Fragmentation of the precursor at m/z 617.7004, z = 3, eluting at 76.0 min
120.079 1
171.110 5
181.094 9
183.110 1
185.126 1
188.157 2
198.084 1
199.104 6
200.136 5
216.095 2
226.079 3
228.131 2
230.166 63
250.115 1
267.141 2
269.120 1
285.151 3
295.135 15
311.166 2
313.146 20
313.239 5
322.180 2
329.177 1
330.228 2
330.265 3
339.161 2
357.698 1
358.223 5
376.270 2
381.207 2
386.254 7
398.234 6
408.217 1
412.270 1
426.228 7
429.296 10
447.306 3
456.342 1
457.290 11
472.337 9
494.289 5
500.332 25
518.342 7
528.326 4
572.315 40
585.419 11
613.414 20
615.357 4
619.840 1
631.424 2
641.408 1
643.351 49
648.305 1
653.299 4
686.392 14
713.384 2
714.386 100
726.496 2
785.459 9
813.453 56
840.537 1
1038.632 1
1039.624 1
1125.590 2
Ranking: not identified

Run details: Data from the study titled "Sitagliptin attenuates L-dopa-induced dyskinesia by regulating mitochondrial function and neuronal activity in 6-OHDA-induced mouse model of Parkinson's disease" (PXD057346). This sample is of Mus musculus origin. Conditions of this sample: run type: fraction series; material: striatum; mixed conditions: vehicle + L-dopa and sitagliptin + L-dopa; fraction: fraction 07. Enzyme: trypsin. Acquired on Orbitrap Exploris 240 with HCD.